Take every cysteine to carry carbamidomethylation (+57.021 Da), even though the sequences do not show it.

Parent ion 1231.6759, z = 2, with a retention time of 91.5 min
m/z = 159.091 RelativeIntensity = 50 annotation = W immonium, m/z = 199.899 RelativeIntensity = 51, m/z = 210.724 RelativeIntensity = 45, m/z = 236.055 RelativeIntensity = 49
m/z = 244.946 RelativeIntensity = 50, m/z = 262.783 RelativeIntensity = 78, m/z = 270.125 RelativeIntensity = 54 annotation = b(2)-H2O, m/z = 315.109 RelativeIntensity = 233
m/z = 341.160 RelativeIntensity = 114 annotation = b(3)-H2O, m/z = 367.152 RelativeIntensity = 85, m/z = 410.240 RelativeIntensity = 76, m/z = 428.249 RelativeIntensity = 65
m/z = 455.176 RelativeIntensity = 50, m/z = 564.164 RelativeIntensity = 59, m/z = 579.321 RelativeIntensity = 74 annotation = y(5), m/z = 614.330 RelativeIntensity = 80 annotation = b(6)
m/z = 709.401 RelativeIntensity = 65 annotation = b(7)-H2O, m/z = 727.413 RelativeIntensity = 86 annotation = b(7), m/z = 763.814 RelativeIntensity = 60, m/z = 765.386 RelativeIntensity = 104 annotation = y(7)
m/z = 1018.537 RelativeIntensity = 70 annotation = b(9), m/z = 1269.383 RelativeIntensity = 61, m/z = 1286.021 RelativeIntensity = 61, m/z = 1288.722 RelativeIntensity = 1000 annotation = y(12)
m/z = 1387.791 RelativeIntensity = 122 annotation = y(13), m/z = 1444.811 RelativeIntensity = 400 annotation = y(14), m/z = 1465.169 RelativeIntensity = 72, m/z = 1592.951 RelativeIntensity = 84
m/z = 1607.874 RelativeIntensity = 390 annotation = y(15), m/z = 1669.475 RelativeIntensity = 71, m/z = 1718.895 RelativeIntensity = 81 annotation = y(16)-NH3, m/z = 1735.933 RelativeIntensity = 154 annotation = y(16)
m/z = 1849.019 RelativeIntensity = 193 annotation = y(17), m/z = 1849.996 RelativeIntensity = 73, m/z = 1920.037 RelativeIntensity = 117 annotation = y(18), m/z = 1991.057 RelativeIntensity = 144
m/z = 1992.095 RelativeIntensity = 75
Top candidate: WTAIAALQYGVPVTLIGEAVFSR, 90%
Intensity explained: 67%
Backbone bonds with an ion: 9 of 22
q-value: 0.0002
Protein match: 6-phosphogluconate dehydrogenase, decarboxylating (Pgd, P41572)
Residues: 264-286
Observed mass: 2461.337 Da
Order not shown by the fragments: W1-A5, P12-I16, G17-E18, A19-R23

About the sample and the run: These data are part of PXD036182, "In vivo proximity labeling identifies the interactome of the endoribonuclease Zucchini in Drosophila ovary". The sample comes from Drosophila melanogaster. Protease: trypsin. Fragmentation was carried out by HCD, with Orbitrap Eclipse as the instrument.